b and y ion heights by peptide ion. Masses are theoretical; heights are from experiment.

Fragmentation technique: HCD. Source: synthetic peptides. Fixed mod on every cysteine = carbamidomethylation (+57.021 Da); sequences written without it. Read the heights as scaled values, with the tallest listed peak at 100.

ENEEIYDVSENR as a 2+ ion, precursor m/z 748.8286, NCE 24
175.1190	3	y1
244.0928	11	b2
289.1619	6	y2
373.1354	7	b3
418.2045	6	y3
502.1780	17	b4
505.2365	34	y4
604.3049	15	y5
615.2620	13	b5
719.3318	41	y6
882.3952	100	y7
992.4207	6	b8
995.4792	31	y8
1124.5219	22	y9
1253.5645	10	y10

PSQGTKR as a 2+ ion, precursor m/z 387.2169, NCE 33
175.1190	57	y1
185.0921	9	b2
295.1745	2	y5++
303.2139	3	y2
338.6905	6	y6++
404.2616	3	y3
461.2831	28	y4
589.3416	33	y5
676.3737	100	y6

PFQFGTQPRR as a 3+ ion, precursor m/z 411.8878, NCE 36
175.1190	100	y1
214.6400	6	y3++
245.1284	16	b2
278.6693	4	y4++
329.1932	6	y5++
331.2201	2	y2
357.7039	26	y6++
373.1870	7	b3
428.2728	17	y3
431.2381	58	y7++
495.2674	39	y8++
556.3314	4	y4
568.8016	49	y9++
657.3791	5	y5
714.4006	19	y6
861.4689	19	y7

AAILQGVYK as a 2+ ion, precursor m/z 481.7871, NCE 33
143.0815	21	b2
147.1128	12	y1
256.1656	22	b3
310.1761	36	y2
354.2080	3	y6++
369.2496	2	b4
409.2445	5	y3
410.7500	2	y7++
466.2660	38	y4
594.3246	46	y5
707.4086	100	y6
820.4927	33	y7
891.5298	7	y8

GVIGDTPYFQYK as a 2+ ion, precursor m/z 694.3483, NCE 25
147.1128	4	y1
157.0972	14	b2
270.1812	14	b3
310.1761	9	y2
327.2027	5	b4
423.2133	4	y6++
438.2347	6	y3
442.2296	3	b5
473.7371	1	y7++
543.2773	10	b6
585.3031	8	y4
616.3033	43	y10++
748.3665	4	y5
845.4192	73	y6
946.4669	28	y7
950.4618	2	b9
1061.4939	26	y8
1078.5204	3	b10
1118.5153	100	y9
1231.5994	19	y10
1241.5837	1	b11

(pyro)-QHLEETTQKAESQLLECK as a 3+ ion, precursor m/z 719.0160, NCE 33
147.1128	9	y1
249.0982	100	b2
307.1435	41	y2
362.1823	33	b3
436.1860	13	y3
491.2249	23	b4
549.2701	13	y4
575.2804	4	b10++
603.3134	2	y10++
620.2675	17	b5
639.8017	2	b11++
662.3542	8	y5
683.3177	2	b12++
717.8665	2	y12++
721.3151	5	b6
747.3470	2	b13++
768.3903	4	y13++
790.4128	3	y6
822.3629	2	b7
832.9116	3	y14++
877.4448	10	y7
897.4329	4	y15++
950.4214	4	b8
953.9750	5	y16++
1006.4874	9	y8
1077.5245	13	y9
1078.5164	7	b9
1205.6195	5	y10
1278.5961	1	b11

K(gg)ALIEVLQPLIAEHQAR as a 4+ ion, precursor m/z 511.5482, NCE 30
175.1190	3	y1
246.1561	2	y2
256.1404	2	y4++
314.1823	3	b2
320.6617	1	y5++
335.2001	2	b5++
345.5296	11	y9+++
356.1803	8	y6++
374.2146	5	y3
384.7343	3	b6++
412.7223	15	y7++
427.2664	13	b3
441.2764	1	b7++
469.2643	10	y8++
511.2736	18	y4
517.7907	100	y9++
540.3504	9	b4
581.8200	5	y10++
638.3621	5	y11++
640.3162	12	y5
669.3930	27	b5
687.8962	1	y12++
711.3533	29	y6
752.4175	2	y13++
768.4614	45	b6
824.4373	19	y7
881.5455	9	b7
937.5214	5	y8
1034.5741	7	y9

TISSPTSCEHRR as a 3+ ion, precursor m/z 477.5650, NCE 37
175.1190	17	y1
215.1390	11	b2
234.6431	1	y3++
379.1797	2	y5++
422.6958	4	y6++
468.2790	4	y3
473.2196	3	y7++
521.7460	28	y8++
565.2620	13	y9++
597.3216	1	y4
608.7780	100	y10++
665.3201	3	y11++
844.3842	2	y6
945.4319	1	y7

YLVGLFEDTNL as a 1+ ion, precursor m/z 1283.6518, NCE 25
246.1448	5	y2
277.1547	21	b2
347.1925	9	y3
376.2231	9	b3
433.2445	36	b4
462.2195	10	y4
546.3286	70	b5
591.2620	21	y5
693.3970	94	b6
738.3304	90	y6
822.4396	75	b7
851.4146	17	y7
908.4360	63	y8
937.4666	100	b8
1007.5044	75	y9
1038.5143	73	b9
1120.5885	6	y10
1152.5571	80	b10

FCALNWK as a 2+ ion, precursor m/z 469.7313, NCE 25
147.1128	4	y1
308.1064	33	b2
333.1921	8	y2
379.1435	8	b3
396.1971	15	y6++
447.2350	10	y3
492.2275	1	b4
560.3191	17	y4
606.2704	1	b5
631.3562	100	y5
791.3868	38	y6

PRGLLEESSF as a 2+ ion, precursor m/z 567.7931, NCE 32
166.0863	100	y1
253.1183	66	y2
254.1611	7	b2
269.1790	2	b5++
311.1826	3	b3
333.7003	15	b6++
340.1503	5	y3
398.2216	21	b7++
424.2667	13	b4
441.7376	9	b8++
537.3508	41	b5
666.3933	65	b6
795.4359	84	b7
882.4680	40	b8
969.5000	28	b9

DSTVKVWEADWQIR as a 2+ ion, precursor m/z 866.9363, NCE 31
175.1190	14	y1
203.0663	5	b2
288.2030	3	y2
304.1139	26	b3
403.1823	17	b4
416.2616	4	y3
531.2773	4	b5
602.3409	43	y4
630.3457	36	b6
665.8488	20	y10++
715.3830	5	y11++
717.3679	11	y5
788.4050	24	y6
809.4229	9	y13++
816.4250	6	b7
917.4476	30	y7
945.4677	2	b8
1103.5269	100	y8
1131.5317	3	b10
1202.5953	72	y9
1330.6902	32	y10
1429.7587	4	y11